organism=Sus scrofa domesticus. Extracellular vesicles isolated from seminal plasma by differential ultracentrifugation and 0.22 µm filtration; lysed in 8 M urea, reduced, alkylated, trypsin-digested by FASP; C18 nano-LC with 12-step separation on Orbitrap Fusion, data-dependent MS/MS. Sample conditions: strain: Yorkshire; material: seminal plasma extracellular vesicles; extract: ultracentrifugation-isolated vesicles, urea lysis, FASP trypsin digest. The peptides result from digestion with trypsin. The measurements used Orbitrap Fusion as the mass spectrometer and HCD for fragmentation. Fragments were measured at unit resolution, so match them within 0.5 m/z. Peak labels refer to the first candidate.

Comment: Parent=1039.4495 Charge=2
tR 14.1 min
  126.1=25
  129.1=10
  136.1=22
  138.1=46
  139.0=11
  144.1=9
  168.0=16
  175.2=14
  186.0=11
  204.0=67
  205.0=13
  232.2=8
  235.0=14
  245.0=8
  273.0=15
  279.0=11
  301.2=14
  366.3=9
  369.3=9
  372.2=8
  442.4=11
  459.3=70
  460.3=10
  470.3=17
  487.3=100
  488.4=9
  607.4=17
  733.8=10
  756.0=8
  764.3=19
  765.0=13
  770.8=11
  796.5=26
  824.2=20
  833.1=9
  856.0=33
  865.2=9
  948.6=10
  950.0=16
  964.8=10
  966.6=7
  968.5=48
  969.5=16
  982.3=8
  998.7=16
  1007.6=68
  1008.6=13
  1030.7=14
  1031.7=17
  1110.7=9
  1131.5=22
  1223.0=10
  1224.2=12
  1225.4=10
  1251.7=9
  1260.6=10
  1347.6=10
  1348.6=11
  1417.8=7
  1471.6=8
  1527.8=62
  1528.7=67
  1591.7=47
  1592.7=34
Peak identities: 175.2 y1 +R | 232.2 y2 +G | 369.3 y3 +H | 470.3 y4 +T | 607.4 y5 +H | 968.5 y8 +PTY | 1131.5 y9 +Y | 1260.6 y10 +E | 1347.6 y11 +S | 1591.7 y13 +PM(+15.99) | 796.5 y13²⁺ | 982.3 y16²⁺ +AYH | 487.3 b4 | 1471.6 b12 | 459.3 a4 | 1030.7 precursor-H2O²⁺ | 136.1 immonium Y | 488.4 b4 M+1 | 969.5 y8 M+1 | 1592.7 y13 M+1
Match: DAYHPM(+15.99)SEYPTYHTHGR [firm]
PTMs: oxidation on M6
Molecular formula: C91H124N26O29S
Error: +4.6 ppm
Explained intensity: 39%
Backbone bonds with an ion: 11 of 16
Protein: Mucin 1 (Muc1, A0A8B6PI35)
Taxon: Sus scrofa
Observed mass: 2076.884 Da